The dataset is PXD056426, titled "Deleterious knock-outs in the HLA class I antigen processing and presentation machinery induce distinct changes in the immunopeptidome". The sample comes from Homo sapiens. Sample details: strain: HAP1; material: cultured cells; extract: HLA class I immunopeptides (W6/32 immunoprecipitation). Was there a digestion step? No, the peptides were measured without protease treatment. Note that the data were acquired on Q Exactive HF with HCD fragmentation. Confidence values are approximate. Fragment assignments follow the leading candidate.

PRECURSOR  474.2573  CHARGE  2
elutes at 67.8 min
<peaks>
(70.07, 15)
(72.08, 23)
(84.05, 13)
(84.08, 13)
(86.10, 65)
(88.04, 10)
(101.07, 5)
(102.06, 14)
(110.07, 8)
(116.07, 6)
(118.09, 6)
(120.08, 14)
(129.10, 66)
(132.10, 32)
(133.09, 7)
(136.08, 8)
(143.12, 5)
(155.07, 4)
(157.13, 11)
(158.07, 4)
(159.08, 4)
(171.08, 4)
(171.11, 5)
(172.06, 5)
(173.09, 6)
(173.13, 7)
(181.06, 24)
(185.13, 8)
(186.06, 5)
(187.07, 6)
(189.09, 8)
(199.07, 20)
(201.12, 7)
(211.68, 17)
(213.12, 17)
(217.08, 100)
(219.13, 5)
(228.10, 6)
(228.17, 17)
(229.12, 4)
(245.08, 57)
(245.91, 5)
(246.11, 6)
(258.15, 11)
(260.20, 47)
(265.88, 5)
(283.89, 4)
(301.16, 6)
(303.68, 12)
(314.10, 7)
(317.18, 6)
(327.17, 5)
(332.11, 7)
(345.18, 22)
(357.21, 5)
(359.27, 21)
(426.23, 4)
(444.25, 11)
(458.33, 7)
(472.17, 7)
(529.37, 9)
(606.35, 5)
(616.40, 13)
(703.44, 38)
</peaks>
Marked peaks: 132.10 (y1 +L); 260.20 (y2 +K); 359.27 (y3 +V); 458.33 (y4 +V); 529.37 (y5 +A); 616.40 (y6 +S); 703.44 (y7 +S); 245.08 (b2 +DE); 332.11 (b3 +S); 314.10 (b3-H2O); 472.17 (b5-H2O); 88.04 (a1); 217.08 (a2); 143.12 (int. AV-CO); 159.08 (int. SA); 171.11 (int. AV); 228.10 (int. SSA-H2O); 228.17 (int. VK); 246.11 (int. SSA); 258.15 (int. SAV); 345.18 (int. SSAV); 357.21 (int. SAVV); 72.08 (immonium V); 84.05 (immonium E-H2O); 84.08 (immonium K-NH3); 86.10 (immonium L/I); 102.06 (immonium E)
Interpretation: DESSAVVKL
P(correct): 99%
Lower-ranked matches: none
PTMs: none | Bond coverage: 7 of 8 | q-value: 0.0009 | Protein match: Nidogen-2 (NID2, Q14112) | Location: 53-61 | Measured neutral mass: 946.500 Da